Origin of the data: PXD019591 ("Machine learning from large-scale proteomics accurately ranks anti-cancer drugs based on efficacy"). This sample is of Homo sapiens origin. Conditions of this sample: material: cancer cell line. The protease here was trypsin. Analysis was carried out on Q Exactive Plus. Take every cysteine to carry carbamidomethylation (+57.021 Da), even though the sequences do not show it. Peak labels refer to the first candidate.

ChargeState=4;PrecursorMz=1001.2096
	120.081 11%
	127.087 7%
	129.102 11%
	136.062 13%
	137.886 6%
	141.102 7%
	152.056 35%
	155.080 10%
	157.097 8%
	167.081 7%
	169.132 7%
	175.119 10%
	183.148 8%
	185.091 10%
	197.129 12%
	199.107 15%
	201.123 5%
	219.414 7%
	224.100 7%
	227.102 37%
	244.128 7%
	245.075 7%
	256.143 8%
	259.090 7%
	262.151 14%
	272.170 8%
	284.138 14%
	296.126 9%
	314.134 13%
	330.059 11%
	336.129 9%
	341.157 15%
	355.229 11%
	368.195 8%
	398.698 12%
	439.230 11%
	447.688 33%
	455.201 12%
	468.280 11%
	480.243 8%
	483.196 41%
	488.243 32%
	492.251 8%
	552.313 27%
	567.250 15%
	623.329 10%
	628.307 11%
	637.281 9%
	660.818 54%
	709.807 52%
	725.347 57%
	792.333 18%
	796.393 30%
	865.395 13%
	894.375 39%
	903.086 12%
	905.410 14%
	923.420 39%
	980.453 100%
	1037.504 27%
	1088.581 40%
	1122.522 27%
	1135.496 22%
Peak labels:
  175.119 y1 +R
  262.151 y2 +S
  488.243 y4 +PE
  894.375 y8
  447.688 y8^2
  1135.496 y11 +GPS
  709.807 y13^2 +PW
  336.129 b3 +[Gln->pyro-Glu]-QSH
  483.196 b4 +F
  923.420 b8
  980.453 b9 +G
  628.307 y6-H3PO4
  796.393 y8-H3PO4
  398.698 y8-H3PO4^2
  1037.504 y11-H3PO4
  660.818 y13-H3PO4^2
  725.347 y14-H3PO4^2
  792.333 b7-H2O
  905.410 b8-H2O
  455.201 a4
  127.087 int GP-CO
  155.080 int GP
  157.097 int PS-CO
  167.081 int PS-H2O
  169.132 int PV-CO
  185.091 int PS
  197.129 int PV
  199.107 int PE-CO
  227.102 int PE
  256.143 int PW-CO
  284.138 int PW
  296.126 int SPE-H2O
  314.134 int SPE
  341.157 int PWG
  120.081 imm F
Assignment: [Gln->pyro-Glu]-QSHFPETLGPPSASSPESPVLAASPEPWGPSPAAS[Phospho]PESR
Estimated confidence: 90%
Chemical formula: C174H258N45O62P | Calculated monoisotopic mass: 4000.8157 Da | Error: -1.6 ppm | Matched intensity: 70% | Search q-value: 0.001 | Order not fixed by the main ion series: Q1-H3, P5-L8, P10-E26, P27-W28, G29-S31, P32-S35, P36-E37